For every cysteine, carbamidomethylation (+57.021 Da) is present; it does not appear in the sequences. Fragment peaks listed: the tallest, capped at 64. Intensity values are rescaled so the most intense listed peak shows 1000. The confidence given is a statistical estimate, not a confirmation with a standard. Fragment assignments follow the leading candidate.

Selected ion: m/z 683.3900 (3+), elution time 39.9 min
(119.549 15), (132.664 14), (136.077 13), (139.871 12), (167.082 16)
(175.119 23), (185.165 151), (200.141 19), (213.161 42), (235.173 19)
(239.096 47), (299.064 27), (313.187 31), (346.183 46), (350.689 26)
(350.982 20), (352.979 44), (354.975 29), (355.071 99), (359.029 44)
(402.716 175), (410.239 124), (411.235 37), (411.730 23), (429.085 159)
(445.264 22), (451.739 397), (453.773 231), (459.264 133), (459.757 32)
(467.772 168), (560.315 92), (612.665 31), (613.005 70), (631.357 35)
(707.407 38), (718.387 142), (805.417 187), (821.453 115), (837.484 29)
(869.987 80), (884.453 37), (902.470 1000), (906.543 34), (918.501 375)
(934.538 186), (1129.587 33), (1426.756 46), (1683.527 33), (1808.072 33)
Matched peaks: 175.119 = y1, 346.183 = y3, 459.264 = y4, 560.315 = y5, 631.357 = y6, 718.387 = y7, 805.417 = y8, 902.470 = y9, 451.739 = y9++, 1129.587 = y11, 1426.756 = y14, 821.453 = y16++, 869.987 = y17++, 918.501 = y18++, 213.161 = b2, 350.689 = y7-H2O++, 884.453 = y9-H2O, 185.165 = a2, 313.187 = internal PSK, 410.239 = internal PPSK
Candidates, best first:
1) LVPPSKPTVNIPSSATIGNR (prob. 0.99)
Mods: none; Molecular formula: C90H154N26O28; Monoisotopic mass: 2047.1426 Da; Mass error: +2.7 ppm; Share of listed intensity explained: 64%; Backbone bonds with an ion: 13 of 19; Species: Homo sapiens; Observed mass: 2047.148 Da; Stretches of unproven order: L1-V2, S5-K6, P7-V9, N10-I11, G18-N19

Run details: This sample is of Homo sapiens origin. MS/MS fragmentation: HCD.